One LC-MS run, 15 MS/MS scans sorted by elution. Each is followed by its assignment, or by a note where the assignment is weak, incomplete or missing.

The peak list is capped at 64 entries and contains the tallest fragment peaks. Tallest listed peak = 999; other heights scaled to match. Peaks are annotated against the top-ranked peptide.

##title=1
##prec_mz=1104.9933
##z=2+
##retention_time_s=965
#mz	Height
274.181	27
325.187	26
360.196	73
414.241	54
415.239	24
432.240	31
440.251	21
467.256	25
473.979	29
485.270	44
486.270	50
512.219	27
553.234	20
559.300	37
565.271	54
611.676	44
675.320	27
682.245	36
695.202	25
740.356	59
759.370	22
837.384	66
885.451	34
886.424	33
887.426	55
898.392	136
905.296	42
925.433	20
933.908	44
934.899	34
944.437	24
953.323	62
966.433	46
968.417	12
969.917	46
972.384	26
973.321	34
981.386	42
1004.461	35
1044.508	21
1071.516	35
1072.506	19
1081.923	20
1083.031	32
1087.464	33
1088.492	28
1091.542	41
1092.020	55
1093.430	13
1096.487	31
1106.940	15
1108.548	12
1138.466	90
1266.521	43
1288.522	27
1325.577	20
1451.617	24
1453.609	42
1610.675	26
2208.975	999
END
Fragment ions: precursor (2208.975) | y17^2+ (898.392) | y10 (1138.466) | y3 (360.196) | y7 (837.384) | b9-H2O (740.356) | b5 (414.241) | y8 (966.433) | y18^2+ (933.908) | b6 (485.270) | y11 (1266.521) | y5 (559.300) | b12 (1071.516) | b10 (886.424) | precursor-NH3^2+ (1096.487) | b4-H2O (325.187) | b6-H2O (467.256) | y13 (1451.617) | b11-H2O (925.433)
Best hit: SALAAAN(+0.98)SAQGQGDEYDQAANR
Posterior probability: 70%
Next best: SALAAANSAQ(+0.98)GQGDEYDQAANR 5%
These differ only in where the modification sits.

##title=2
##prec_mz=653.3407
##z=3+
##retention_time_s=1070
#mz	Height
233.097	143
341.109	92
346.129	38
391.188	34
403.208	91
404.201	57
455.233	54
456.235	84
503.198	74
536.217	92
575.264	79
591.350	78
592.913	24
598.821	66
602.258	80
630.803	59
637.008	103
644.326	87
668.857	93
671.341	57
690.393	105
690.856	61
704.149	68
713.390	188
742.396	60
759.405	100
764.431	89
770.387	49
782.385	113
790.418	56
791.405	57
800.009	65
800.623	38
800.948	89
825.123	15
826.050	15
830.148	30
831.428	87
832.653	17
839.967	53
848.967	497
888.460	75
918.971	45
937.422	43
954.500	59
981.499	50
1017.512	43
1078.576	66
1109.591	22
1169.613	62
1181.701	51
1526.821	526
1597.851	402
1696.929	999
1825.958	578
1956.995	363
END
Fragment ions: y15 (1696.929) | y16 (1825.958) | y13 (1526.821) | y15^2+ (848.967) | y14 (1597.851) | y12^2+ (713.390) | a2 (233.097) | y10^2+ (591.350) | y14-H2O^2+ (790.418) | y15-H2O^2+ (839.967) | y10 (1181.701)
Best hit: MEVATDEPRTPIKQDVK via the M+1 peak
Posterior probability: 75%

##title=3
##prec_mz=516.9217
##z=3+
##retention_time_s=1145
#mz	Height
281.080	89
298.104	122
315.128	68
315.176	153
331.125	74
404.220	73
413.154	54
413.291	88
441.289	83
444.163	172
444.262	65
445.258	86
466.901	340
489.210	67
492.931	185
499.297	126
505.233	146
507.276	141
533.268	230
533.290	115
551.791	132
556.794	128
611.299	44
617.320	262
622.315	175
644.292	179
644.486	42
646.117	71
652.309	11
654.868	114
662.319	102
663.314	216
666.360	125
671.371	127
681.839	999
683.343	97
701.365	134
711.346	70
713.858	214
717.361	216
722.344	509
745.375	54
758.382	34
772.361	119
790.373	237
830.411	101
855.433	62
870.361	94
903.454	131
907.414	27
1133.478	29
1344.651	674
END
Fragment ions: y12^2+ (681.839) | y12-H2O (1344.651) | y11^2+ (617.320) | y7 (790.373) | y5 (533.268) | y13^2+ (717.361) | y6-H2O (644.292) | y3-H2O (315.176) | y9-H2O^2+ (507.276) | y10^2+ (551.791) | y8 (903.454) | b3-NH3 (298.104) | y7-H2O (772.361) | y6 (662.319) | y4 (404.220) | b3 (315.128) | internal MAKL (444.262) | b7 (758.382)
Best hit: NAEMAKLQEEASAR via the M+1 peak
Posterior probability: 99%
Theoretical neutral mass: 1546.7410 Da
Matched intensity: 49%
Backbone bonds with an ion: 9 of 13
Taxon: Chlamydomonas reinhardtii
Order not shown by the fragments: A5-K6, A11-R14

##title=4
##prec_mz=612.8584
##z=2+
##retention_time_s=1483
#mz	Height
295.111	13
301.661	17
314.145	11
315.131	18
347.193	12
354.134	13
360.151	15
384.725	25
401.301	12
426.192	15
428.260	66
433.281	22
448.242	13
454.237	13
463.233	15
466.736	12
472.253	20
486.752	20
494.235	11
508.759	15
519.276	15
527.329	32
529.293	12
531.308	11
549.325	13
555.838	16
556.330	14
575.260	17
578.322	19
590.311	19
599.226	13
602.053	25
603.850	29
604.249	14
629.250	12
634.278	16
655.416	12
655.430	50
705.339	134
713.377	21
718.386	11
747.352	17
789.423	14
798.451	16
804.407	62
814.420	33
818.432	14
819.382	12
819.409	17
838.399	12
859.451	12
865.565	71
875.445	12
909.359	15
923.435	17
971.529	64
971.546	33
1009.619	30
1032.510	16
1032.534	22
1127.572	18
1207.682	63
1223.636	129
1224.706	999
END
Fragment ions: precursor (1224.706) | y8 (865.565) | y4 (428.260) | y6 (655.430) | y5 (527.329) | y10 (1009.619) | precursor-H2O^2+ (603.850) | y8^2+ (433.281) | y11^2+ (555.838) | b4 (360.151)
Best hit: NTGSPIKVPVGR
Posterior probability: 80%

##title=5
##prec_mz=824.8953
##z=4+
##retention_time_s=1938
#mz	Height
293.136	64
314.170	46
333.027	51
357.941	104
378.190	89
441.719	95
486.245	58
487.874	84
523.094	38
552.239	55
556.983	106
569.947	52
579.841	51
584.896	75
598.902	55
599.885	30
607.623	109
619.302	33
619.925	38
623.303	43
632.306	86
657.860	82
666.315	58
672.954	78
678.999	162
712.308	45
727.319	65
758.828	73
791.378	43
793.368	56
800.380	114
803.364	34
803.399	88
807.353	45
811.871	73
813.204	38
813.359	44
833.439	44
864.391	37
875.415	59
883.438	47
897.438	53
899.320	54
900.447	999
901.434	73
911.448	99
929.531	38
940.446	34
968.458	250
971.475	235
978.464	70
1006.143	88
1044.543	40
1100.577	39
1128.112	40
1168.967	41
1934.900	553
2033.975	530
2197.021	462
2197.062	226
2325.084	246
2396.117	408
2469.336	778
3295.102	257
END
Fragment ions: y8 (900.447) | b19 (1934.900) | b20 (2033.975) | b21 (2197.021) | b23 (2396.117) | b22 (2325.084) | y9 (971.475) | b18^3+ (607.623) | y8-H2O^2+ (441.719) | y7 (803.399) | b17^2+ (875.415) | y9^2+ (486.245) | b3 (314.170) | y11-NH3^2+ (623.303) | y5 (619.302)
Best hit: LEAPHGDELPSRGFDAGANVYQAPPSSLDER via the M+1 peak
Posterior probability: 75%
Next best: LEAPHGDELPSRGFDAGAN(+0.98)VYQAPPSSLDER 10%
Either deamidation, or the instrument picked a heavier isotope.
Taxon: Chlamydomonas reinhardtii

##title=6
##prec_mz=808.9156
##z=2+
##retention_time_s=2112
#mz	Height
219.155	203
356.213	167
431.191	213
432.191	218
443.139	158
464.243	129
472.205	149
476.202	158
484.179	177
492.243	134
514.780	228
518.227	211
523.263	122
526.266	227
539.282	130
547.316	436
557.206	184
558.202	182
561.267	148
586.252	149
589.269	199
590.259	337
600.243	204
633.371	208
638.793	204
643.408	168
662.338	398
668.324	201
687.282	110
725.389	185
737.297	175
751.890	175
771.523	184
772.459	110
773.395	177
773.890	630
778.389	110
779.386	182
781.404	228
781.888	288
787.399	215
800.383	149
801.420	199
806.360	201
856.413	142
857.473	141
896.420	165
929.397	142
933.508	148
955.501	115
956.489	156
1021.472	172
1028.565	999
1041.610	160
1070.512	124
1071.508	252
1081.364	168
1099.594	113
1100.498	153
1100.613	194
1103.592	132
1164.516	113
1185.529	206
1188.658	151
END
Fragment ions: y10 (1028.565) | y5 (547.316) | y6 (662.338) | y10^2+ (514.780) | b4 (431.191) | b5 (518.227) | b6 (589.269) | y15^2+ (773.395) | precursor-NH3^2+ (800.383) | a6 (561.267) | b9 (856.413) | internal PAVVDG (539.282) | b11 (1070.512) | b10 (955.501) | y11 (1099.594)
Best hit: APN(+0.98)FSAPAVVDGEITK
Posterior probability: 70%

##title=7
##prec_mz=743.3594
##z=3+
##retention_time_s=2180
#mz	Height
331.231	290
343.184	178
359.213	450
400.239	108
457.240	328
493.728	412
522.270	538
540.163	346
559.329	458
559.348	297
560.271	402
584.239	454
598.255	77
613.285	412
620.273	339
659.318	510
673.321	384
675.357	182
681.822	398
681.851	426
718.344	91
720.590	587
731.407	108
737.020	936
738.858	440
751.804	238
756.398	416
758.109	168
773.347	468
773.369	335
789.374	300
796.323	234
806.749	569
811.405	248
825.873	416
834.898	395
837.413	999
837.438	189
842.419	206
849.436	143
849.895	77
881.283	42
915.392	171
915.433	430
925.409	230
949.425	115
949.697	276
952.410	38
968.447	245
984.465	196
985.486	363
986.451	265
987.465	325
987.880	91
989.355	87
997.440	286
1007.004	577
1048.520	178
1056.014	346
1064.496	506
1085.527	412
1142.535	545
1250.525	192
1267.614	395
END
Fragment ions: y7 (837.413) | precursor-H2O^3+ (737.020) | y19^2+ (1007.004) | b12 (1142.535) | y20^2+ (1064.496) | y5 (559.329) | b9 (915.433) | b16-H2O^2+ (825.873) | b10^2+ (493.728) | b13-H2O^2+ (613.285) | b11 (1085.527) | y3 (331.231) | b10 (986.451) | b10-H2O (968.447)
Best hit: VDSGVREGDAVGTFYDPMIAK via the M+1 peak
Posterior probability: 90%
Theoretical neutral mass: 2226.0627 Da
Matched intensity: 33%
Backbone bonds with an ion: 9 of 20
Taxon: Chlamydomonas reinhardtii
Order not shown by the fragments: S3-D9, T13-F14, Y15-D16, P17-M18, I19-K21

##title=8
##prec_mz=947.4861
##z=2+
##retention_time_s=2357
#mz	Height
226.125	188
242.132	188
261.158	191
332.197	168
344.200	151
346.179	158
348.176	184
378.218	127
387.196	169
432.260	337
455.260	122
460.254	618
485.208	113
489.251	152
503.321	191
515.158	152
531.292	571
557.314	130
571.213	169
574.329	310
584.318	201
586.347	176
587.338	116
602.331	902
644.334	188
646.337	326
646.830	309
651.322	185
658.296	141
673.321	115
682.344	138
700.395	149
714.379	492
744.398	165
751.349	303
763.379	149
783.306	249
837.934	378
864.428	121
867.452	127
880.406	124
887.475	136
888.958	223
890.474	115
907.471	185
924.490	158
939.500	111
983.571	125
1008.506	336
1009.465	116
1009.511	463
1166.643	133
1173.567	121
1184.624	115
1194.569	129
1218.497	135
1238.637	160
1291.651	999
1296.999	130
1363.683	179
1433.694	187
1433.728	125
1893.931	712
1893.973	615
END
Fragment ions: y13 (1291.651) | b7 (602.331) | b5 (460.254) | b6 (531.292) | y11 isotope (1009.511) | y18^2+ (837.934) | a5 (432.260) | y11 (1008.506) | y13^2+ (646.337) | b7-H2O (584.318) | b3 (332.197) | b13 (1238.637) | y12 (1194.569) | b9-H2O (867.452) | y15 (1433.728) | y14-NH3^2+ (673.321)
Best hit: AFLGAAAPWPQAGGGPPEAK via the M+1 peak
Posterior probability: 85%
Theoretical neutral mass: 1891.9581 Da
Matched intensity: 39%
Backbone bonds with an ion: 8 of 19
Taxon: Chlamydomonas reinhardtii
Order not shown by the fragments: A1-F2, G4-A5, P10-G13, G14-K20

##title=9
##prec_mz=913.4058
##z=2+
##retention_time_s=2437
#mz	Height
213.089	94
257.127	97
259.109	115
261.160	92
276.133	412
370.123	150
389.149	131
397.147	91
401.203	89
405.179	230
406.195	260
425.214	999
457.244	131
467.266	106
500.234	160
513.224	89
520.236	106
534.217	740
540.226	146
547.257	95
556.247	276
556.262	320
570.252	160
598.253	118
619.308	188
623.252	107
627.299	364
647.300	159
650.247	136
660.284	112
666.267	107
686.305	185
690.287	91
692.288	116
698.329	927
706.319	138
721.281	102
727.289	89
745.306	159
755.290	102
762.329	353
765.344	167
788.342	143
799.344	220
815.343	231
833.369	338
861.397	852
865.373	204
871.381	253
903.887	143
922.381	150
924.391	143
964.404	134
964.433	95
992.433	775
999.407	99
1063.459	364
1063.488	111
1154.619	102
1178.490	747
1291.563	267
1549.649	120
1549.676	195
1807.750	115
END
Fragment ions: y4 (425.214) | y7 (698.329) | y8 (861.397) | y9 (992.433) | y11 (1178.490) | b4 (534.217) | b2 (276.133) | y6 (627.299) | y10 (1063.459) | b6 (762.329) | b7 (833.369) | y5 (556.262) | y12 (1291.563) | b7-H2O (815.343) | b3 (405.179) | y14 (1549.676) | a5 (619.308) | internal QEEL (500.234) | b5 (647.300) | b6-NH3 (745.306) | precursor-H2O^2+ (903.887) | b8 (964.404) | b2-NH3 (259.109) | y2 (257.127)
Best hit: FQEELDAMYAAMPATH via the M+1 peak
Posterior probability: 99%
Theoretical neutral mass: 1823.7859 Da
Matched intensity: 63%
Backbone bonds with an ion: 12 of 15
Order not shown by the fragments: F1-Q2, P13-A14, T15-H16

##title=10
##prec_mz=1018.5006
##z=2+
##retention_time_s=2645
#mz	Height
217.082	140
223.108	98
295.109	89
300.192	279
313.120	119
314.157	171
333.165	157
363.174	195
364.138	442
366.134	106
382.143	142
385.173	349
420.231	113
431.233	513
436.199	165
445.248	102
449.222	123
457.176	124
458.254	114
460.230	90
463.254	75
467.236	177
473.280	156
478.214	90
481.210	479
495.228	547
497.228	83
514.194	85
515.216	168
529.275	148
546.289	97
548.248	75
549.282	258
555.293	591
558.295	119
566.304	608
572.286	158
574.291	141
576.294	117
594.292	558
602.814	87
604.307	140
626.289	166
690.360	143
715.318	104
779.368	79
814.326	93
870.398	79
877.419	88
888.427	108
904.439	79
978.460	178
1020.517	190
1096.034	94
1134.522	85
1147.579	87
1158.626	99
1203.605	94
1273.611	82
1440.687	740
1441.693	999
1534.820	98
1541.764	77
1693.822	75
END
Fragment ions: y13 (1441.693) | a5 (566.304) | y5 (555.293) | b5 (594.292) | b4 (495.228) | internal MSLV (431.233) | b3-H2O (364.138) | internal PADT (385.173) | internal SLV (300.192) | b9 (978.460) | a4 (467.236) | y9^2+ (529.275) | b3 (382.143) | b5-H2O (576.294) | b2 (295.109) | b8 (877.419) | y11 (1273.611)
Best hit: YMSLVPADTPYLEPPEGR via the M+1 peak
Posterior probability: 85%
Theoretical neutral mass: 2033.9768 Da
Matched intensity: 48%
Backbone bonds with an ion: 8 of 17
Taxon: Chlamydomonas reinhardtii
Order not shown by the fragments: Y1-M2, P6-A7, P10-E13, P14-R18

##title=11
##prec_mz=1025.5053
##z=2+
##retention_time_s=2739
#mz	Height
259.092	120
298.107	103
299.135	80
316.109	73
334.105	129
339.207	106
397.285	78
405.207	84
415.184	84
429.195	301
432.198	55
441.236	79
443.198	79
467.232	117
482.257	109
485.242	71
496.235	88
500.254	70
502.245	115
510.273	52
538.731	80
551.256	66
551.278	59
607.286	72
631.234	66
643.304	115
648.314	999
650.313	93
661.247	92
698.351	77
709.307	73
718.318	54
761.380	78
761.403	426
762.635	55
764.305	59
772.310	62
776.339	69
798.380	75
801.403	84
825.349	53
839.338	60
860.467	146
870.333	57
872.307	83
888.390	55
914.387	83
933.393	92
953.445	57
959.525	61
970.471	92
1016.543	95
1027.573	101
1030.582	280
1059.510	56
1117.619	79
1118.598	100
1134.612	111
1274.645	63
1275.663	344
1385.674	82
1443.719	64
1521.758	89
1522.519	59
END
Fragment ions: y6 (648.314) | y7 (761.403) | y13 (1275.663) | b4 (429.195) | y10 (1030.582) | y8 (860.467) | internal DMS (334.105) | b6 (643.304) | b3-H2O (298.107) | y15 (1521.758) | b9-H2O (914.387) | y11 (1117.619) | y15^2+ (761.380) | b3 (316.109) | y5 (551.256) | y9 (959.525)
Best hit: EADLVDMSASAVVLPSGMTR via the M+1 peak
Posterior probability: 99%
Theoretical neutral mass: 2047.9918 Da
Matched intensity: 47%
Backbone bonds with an ion: 12 of 19
Taxon: Chlamydomonas reinhardtii
Order not shown by the fragments: E1-D3, S8-A9, S16-R20

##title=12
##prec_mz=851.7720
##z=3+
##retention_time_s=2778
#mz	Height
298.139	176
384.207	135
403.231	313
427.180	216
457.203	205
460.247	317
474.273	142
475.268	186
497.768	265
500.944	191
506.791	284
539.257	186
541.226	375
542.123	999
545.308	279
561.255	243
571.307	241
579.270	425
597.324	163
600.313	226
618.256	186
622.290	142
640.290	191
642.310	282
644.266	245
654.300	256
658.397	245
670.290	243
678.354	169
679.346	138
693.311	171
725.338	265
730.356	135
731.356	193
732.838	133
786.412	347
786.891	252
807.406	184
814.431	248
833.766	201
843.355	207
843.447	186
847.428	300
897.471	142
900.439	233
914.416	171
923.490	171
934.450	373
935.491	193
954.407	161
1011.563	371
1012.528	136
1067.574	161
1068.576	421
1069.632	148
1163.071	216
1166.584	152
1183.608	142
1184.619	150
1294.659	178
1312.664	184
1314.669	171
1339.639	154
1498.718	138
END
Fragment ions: y10 (1068.576) | y9 (1011.563) | y3 (403.231) | y16-NH3^2+ (847.428) | y5 (545.308) | y9-NH3^2+ (497.768) | y6 (658.397) | b6 (571.307) | y12 (1312.664) | y12-H2O (1294.659) | b10-H2O (923.490) | y11-NH3 (1166.584) | y11 isotope (1184.619) | y4 (474.273) | y8-NH3 (897.471) | y11 (1183.608) | y14 (1498.718)
Best hit: IVSAAEAAEVLDAEDGPQQIAAEVR via the M+1 peak
Posterior probability: 90%
Theoretical neutral mass: 2551.2766 Da
Matched intensity: 26%
Backbone bonds with an ion: 10 of 24
Taxon: Chlamydomonas reinhardtii
Order not shown by the fragments: I1-E6, A7-L11, D12-A13, P17-Q19, E23-R25

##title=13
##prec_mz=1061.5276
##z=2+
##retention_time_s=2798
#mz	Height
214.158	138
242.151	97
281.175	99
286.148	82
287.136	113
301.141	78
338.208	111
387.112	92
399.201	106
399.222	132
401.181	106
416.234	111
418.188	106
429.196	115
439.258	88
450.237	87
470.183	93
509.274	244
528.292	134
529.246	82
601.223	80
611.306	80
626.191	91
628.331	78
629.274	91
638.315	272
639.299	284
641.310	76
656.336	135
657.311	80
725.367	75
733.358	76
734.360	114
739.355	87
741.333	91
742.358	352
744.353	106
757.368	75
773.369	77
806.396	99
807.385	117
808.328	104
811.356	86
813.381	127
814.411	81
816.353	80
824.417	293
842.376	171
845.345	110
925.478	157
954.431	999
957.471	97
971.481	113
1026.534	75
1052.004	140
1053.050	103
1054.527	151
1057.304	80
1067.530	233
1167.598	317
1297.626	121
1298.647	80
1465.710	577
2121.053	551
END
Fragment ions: y7 (954.431) | y12 (1465.710) | y5 (742.358) | b11 (1167.598) | b8 (824.417) | b6-NH3 (639.299) | b6-H2O (638.315) | b5-H2O (509.274) | y8 (1067.530) | b10 (1054.527) | precursor-H2O^2+ (1052.004) | a2 (214.158) | b6 (656.336) | internal ILGD (399.222) | y10 (1297.626) | b8-NH3 (807.385) | b3-NH3 (338.208) | internal DER (401.181) | b8-H2O (806.396) | b2 (242.151) | a6 (628.331) | y12^2+ (733.358) | a10 (1026.534)
Best hit: QILGDEPAMVLPDERQFY via the M+1 peak
Posterior probability: 90%
Theoretical neutral mass: 2120.0248 Da
Matched intensity: 54%
Backbone bonds with an ion: 6 of 17
Taxon: Chlamydomonas reinhardtii
Order not shown by the fragments: Q1-I2, L3-E6, P7-A8, M9-V10, P12-D13, E14-Y18

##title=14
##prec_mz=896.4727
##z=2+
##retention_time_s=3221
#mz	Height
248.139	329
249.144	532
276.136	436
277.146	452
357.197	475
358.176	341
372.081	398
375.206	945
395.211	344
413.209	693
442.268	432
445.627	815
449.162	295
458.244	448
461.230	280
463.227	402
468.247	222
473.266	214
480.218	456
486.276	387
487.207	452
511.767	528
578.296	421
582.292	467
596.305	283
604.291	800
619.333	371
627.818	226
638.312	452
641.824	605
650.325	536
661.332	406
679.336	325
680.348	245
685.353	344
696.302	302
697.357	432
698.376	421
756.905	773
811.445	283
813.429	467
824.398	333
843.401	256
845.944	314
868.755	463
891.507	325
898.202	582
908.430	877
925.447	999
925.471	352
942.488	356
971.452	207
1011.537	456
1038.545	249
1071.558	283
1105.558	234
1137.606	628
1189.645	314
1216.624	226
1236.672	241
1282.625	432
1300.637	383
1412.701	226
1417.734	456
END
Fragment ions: b8-NH3 (925.447) | b3 (375.206) | b3-H2O (357.197) | b7 (813.429) | y12 (1417.734) | b2 (276.136) | internal QTIV (442.268) | b11-NH3 (1282.625) | b8 (942.488) | b3-NH3 (358.176) | a2 (248.139) | y10 (1189.645) | internal PIEQQ (596.305) | b12 (1412.701) | internal PIEQ (468.247)
Best hit: QFVPMPIEQQTIVVY
Posterior probability: 70%

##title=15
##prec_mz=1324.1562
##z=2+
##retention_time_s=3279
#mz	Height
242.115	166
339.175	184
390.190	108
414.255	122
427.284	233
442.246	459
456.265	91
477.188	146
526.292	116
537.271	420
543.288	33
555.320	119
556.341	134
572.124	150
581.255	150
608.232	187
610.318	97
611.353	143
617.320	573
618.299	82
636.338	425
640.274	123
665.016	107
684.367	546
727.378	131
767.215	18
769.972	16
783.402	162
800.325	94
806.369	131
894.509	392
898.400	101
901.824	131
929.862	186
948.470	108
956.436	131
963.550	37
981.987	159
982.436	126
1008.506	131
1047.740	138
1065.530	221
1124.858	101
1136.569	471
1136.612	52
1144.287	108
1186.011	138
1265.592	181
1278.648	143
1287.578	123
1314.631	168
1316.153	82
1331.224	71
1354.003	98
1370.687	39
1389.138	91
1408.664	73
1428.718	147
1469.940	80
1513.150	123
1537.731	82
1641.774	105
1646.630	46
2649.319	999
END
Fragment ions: b6 (684.367) | y11 (1136.569) | b4 (442.246) | y5 (636.338) | y4 (537.271) | b8 (894.509) | y10 (1065.530) | y24-NH3^2+ (1265.592) | precursor-H2O^2+ (1314.631) | y6 (783.402) | y19^2+ (981.987) | y13 (1278.648) | y9 (1008.506) | b5 (555.320)
Best hit: VVGWIEPLSEEEAAAGGPAFVFENK via the M+1 peak
Posterior probability: 90%
Theoretical neutral mass: 2645.3013 Da
Matched intensity: 37%
Backbone bonds with an ion: 11 of 24
Taxon: Chlamydomonas reinhardtii
Order not shown by the fragments: V1-W4, P7-L8, S9-E12, G17-A19, F22-K25

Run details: In terms of species, the sample is from Chlamydomonas reinhardtii. Experimental condition: material: purified mitochondria; extract: immunoprecipitation eluate. For digestion, trypsin was used. MS instrument: Q Exactive.